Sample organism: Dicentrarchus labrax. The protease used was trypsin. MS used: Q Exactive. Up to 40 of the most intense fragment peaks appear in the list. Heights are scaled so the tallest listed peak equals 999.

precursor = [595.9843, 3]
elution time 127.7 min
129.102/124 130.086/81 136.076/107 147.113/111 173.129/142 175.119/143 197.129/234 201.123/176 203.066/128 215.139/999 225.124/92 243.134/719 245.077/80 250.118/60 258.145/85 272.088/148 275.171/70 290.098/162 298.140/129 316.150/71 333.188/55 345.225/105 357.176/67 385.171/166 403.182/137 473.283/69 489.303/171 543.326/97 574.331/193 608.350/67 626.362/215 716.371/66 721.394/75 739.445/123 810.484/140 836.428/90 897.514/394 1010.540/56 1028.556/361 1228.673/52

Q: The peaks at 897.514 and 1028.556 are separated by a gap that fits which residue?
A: It works out to 131.042, which fits methionine (M) (residue mass 131.040).

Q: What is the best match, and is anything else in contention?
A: LELSDSLMSALHTLQK
Probability correct: 0.99
Competing matches: none found

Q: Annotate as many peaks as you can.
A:
m/z 215.139: a2+
m/z 243.134: b2+
m/z 897.514: y8+
m/z 1028.556: y9+
m/z 626.362: y5+
m/z 201.123: int(LS)
m/z 489.303: y4+
m/z 290.098: int(SDS)
m/z 272.088: int(SDS-H2O)
m/z 173.129: int(LS-CO)
m/z 810.484: y7+
m/z 403.182: int(LSDS)
m/z 298.140: int(LSD-H2O)
m/z 203.066: int(SD)
m/z 129.102: y1-H2O+
m/z 739.445: y6+
m/z 147.113: y1+
m/z 225.124: b2-H2O+
m/z 258.145: y2-NH3+
m/z 130.086: y1-NH3+
m/z 316.150: int(LSD)
m/z 275.171: y2+
m/z 608.350: y5-H2O+
m/z 1010.540: y9-H2O+
m/z 1228.673: y11+

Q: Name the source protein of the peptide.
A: KN motif and ankyrin repeat domain-containing protein 2 (kank2, A0A8C4IMC0), residues 784 to 799.

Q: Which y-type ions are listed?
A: y1, y2, y4, y5, y6, y7, y8, y9 and y11.

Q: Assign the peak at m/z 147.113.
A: At m/z 147.113: y1+, corresponding to the last residue (K), charge 1+.

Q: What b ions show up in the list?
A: b2.